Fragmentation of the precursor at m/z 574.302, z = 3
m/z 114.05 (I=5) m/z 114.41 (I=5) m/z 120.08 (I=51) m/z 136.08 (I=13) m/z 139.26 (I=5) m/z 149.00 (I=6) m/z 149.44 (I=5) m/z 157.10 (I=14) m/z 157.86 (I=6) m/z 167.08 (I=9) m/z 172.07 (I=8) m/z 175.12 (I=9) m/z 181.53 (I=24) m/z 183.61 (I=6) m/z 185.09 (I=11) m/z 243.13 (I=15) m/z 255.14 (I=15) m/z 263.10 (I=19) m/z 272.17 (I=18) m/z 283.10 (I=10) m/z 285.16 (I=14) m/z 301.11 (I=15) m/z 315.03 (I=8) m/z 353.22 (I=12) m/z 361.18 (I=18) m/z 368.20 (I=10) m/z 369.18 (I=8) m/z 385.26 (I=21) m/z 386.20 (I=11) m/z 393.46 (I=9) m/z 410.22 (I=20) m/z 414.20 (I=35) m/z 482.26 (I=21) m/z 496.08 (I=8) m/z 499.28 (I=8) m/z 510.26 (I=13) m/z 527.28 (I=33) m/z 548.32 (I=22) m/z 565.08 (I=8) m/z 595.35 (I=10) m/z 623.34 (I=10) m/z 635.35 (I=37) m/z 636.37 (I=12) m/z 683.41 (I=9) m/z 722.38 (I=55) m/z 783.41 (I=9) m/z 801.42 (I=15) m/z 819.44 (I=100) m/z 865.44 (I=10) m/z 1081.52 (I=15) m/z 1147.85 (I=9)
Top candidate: IEGNLIFDPSSYLPR (0.99)
Elemental formula: C79H121N19O24
Monoisotopic mass: 1719.8832 Da
Explained intensity: 69%
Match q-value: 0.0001
Protein: Apolipoprotein B-100 (Apob, E9Q414)
Taxon: Mus musculus
Measured neutral mass: 1719.884 Da
Assignments:
m/z 114.05 (I=5) [unassigned] m/z 114.41 (I=5) [unassigned] m/z 120.08 (I=51) [imm. F] m/z 136.08 (I=13) [imm. Y] m/z 139.26 (I=5) [unassigned] m/z 149.00 (I=6) [unassigned] m/z 149.44 (I=5) [unassigned] m/z 157.10 (I=14) [int. PS-CO] m/z 157.86 (I=6) [unassigned] m/z 167.08 (I=9) [int. PS-H2O] m/z 172.07 (I=8) [int. GN] m/z 175.12 (I=9) [y1] m/z 181.53 (I=24) [unassigned] m/z 183.61 (I=6) [unassigned] m/z 185.09 (I=11) [int. PS] m/z 243.13 (I=15) [b2] m/z 255.14 (I=15) [y2-NH3] m/z 263.10 (I=19) [int. FD] m/z 272.17 (I=18) [y2] m/z 283.10 (I=10) [int. EGN-H2O] m/z 285.16 (I=14) [int. GNL] m/z 301.11 (I=15) [int. EGN] m/z 315.03 (I=8) [unassigned] m/z 353.22 (I=12) [unassigned] m/z 361.18 (I=18) [unassigned] m/z 368.20 (I=10) [unassigned] m/z 369.18 (I=8) [unassigned] m/z 385.26 (I=21) [y3] m/z 386.20 (I=11) [a4] m/z 393.46 (I=9) [unassigned] m/z 410.22 (I=20) [y7++] m/z 414.20 (I=35) [b4] m/z 482.26 (I=21) [unassigned] m/z 496.08 (I=8) [unassigned] m/z 499.28 (I=8) [unassigned] m/z 510.26 (I=13) [unassigned] m/z 527.28 (I=33) [b5] m/z 548.32 (I=22) [y4] m/z 565.08 (I=8) [unassigned] m/z 595.35 (I=10) [unassigned] m/z 623.34 (I=10) [b6-NH3] m/z 635.35 (I=37) [y5] m/z 636.37 (I=12) [unassigned] m/z 683.41 (I=9) [unassigned] m/z 722.38 (I=55) [y6] m/z 783.41 (I=9) [unassigned] m/z 801.42 (I=15) [y7-H2O] m/z 819.44 (I=100) [y7] m/z 865.44 (I=10) [unassigned] m/z 1081.52 (I=15) [unassigned] m/z 1147.85 (I=9) [unassigned]

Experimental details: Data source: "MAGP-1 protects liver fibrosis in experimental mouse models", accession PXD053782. This sample is of Mus musculus origin. Sample details: material: liver extracellular matrix scaffold; genotype: wild type (Mfap2+/+ littermate); treatment: carbon tetrachloride (CCl4) injection; time: 8 weeks of CCl4; extract: decellularized insoluble matrix, in-solution digest. The proteins underwent trypsin digestion. Precursors were fragmented using HCD; instrument: LTQ Orbitrap Elite.